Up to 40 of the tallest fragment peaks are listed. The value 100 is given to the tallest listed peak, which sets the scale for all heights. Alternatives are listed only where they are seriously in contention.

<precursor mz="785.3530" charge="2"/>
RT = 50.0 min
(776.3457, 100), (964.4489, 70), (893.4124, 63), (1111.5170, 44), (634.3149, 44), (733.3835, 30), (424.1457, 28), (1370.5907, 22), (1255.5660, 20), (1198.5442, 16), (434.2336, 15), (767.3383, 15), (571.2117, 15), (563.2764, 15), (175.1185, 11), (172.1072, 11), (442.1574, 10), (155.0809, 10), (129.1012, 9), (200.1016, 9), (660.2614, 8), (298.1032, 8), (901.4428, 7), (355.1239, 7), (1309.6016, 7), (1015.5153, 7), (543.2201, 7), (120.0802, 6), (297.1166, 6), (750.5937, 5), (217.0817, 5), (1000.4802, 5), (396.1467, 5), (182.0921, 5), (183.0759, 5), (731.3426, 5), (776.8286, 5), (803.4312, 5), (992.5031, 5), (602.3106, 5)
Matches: {"QADGSFAC(cam)VAESATR": "99%"}
Mods: carbamidomethylation on C8
Formula: C63H100N20O25S
Calculated monoisotopic mass: 1568.6889 Da
Precursor mass error: +1.6 ppm
Backbone bonds with an ion: 11 of 14
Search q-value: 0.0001
Protein: Protein LOW PSII ACCUMULATION 3 (KIW84_076939, A0A9D4W0I5)
Location: 312-326
Labelled peaks: 776.3457 -> p-H2O++, 964.4489 -> y9, 893.4124 -> y8, 1111.5170 -> y10, 634.3149 -> y6, 733.3835 -> y7, 1370.5907 -> y13, 1255.5660 -> y12, 1198.5442 -> y11, 434.2336 -> y4, 563.2764 -> y5, 175.1185 -> y1, 172.1072 -> a2, 442.1574 -> b5-NH3, 200.1016 -> b2, 660.2614 -> b7-NH3, 298.1032 -> b3-NH3, 355.1239 -> b4-NH3, 120.0802 -> immonium F, 297.1166 -> b3-H2O, 217.0817 -> int(ES), 182.0921 -> b2-H2O, 183.0759 -> b2-NH3, 776.8286 -> p-NH3++

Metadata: This sample is of Lathyrus oleraceus origin. Proteolysis: trypsin. The peptides were measured on Orbitrap Eclipse.